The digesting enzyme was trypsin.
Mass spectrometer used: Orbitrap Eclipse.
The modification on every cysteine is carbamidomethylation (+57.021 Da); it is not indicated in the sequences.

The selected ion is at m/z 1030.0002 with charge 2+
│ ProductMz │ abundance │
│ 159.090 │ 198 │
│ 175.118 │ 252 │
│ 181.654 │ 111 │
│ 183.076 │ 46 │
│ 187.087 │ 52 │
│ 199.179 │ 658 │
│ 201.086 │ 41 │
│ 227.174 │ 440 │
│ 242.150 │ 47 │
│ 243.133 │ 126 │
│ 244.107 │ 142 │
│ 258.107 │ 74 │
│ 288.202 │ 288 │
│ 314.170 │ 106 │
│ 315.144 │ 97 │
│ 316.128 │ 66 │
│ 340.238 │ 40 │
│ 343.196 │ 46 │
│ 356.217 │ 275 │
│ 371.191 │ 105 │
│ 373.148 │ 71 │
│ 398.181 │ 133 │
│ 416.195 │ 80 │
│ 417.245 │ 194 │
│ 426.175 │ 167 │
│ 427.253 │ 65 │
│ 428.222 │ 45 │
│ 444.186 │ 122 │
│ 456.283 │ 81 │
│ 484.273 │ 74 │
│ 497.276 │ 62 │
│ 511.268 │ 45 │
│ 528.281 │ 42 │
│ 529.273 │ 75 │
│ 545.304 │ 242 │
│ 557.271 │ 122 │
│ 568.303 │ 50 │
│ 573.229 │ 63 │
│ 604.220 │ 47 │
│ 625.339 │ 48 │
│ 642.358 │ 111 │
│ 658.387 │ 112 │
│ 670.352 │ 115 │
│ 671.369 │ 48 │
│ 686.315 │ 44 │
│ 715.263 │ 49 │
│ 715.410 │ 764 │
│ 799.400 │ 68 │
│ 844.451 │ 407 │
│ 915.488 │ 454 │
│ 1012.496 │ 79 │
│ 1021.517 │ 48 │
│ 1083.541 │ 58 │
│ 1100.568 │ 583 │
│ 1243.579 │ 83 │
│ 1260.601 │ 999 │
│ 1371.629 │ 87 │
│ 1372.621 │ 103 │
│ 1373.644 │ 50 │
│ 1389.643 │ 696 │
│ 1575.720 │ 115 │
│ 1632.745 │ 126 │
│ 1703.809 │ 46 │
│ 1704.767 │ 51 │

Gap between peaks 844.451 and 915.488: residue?
Gap 71.037: alanine (A), residue mass 71.037.

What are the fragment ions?
* 175.118 = y1
* 288.202 = y2
* 417.245 = y3
* 545.304 = y4
* 658.387 = y5
* 715.410 = y6
* 844.451 = y7
* 915.488 = y8
* 1100.568 = y10
* 1260.601 = y11
* 1389.643 = y12
* 1575.720 = y13
* 1632.745 = y14
* 227.174 = b2
* 356.217 = b3
* 427.253 = b4
* 484.273 = b5
* 670.352 = b6
* 799.400 = b7
* 528.281 = y4-NH3
* 1012.496 = y9-NH3
* 1083.541 = y10-NH3
* 1243.579 = y11-NH3
* 1371.629 = y12-H2O
* 1372.621 = y12-NH3
* 686.315 = y12-H2O++
* 199.179 = a2
* 456.283 = a5
* 642.358 = a6
* 183.076 = int EA-H2O
* 201.086 = int EA
* 242.150 = int LQ
* 243.133 = int LE
* 244.107 = int GW
* 258.107 = int QE
* 314.170 = int LEA
* 315.144 = int AGW
* 316.128 = int WE
* 371.191 = int LQE
* 373.148 = int GWE
* 444.186 = int EAGW
* 159.090 = imm. W

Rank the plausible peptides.
LLEAGWECANAEGLQEIR, very strong

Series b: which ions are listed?
b2, b3, b4, b5, b6 and b7.

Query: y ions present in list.
y1, y2, y3, y4, y5, y6, y7, y8, y10, y11, y12, y13 and y14.